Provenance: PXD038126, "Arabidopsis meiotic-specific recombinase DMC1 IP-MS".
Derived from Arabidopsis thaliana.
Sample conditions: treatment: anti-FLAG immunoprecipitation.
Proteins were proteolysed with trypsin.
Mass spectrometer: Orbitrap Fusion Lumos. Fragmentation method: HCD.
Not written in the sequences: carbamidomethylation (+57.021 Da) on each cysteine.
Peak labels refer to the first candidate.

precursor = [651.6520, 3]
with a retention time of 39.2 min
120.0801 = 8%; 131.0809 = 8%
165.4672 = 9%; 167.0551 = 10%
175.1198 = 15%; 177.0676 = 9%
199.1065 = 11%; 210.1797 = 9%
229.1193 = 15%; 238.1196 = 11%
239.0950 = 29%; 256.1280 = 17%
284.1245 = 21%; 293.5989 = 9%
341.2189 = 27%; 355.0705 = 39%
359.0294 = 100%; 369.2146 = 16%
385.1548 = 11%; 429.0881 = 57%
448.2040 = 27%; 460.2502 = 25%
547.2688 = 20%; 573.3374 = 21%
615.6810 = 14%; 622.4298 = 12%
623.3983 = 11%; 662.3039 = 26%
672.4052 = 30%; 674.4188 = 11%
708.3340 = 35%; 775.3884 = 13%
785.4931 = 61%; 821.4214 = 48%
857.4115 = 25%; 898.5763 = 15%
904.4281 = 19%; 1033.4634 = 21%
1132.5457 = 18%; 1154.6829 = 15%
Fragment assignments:
448.2040 → y4
547.2688 → y5 +V
662.3039 → y6 +D
775.3884 → y7 +I
904.4281 → y8 +E
1033.4634 → y9 +E
1132.5457 → y10 +V
708.3340 → b7
821.4214 → b8 +L
238.1196 → int PSA-H2O
256.1280 → int PSA
Proposed sequence: HPSADSLLVEEIDVGEDK
Chance of being right: 90%
PTMs: none | Error: -1.7 ppm | Observed mass: 1951.934 Da
Further peaks fit a co-eluting peptide: M(+15.99)GPTILVLSPTR, charge 2, m/z 650.87; its peaks: y1 175.1198, y4 460.2502, y5 573.3374, y6 672.4052, y7 785.4931, y8 898.5763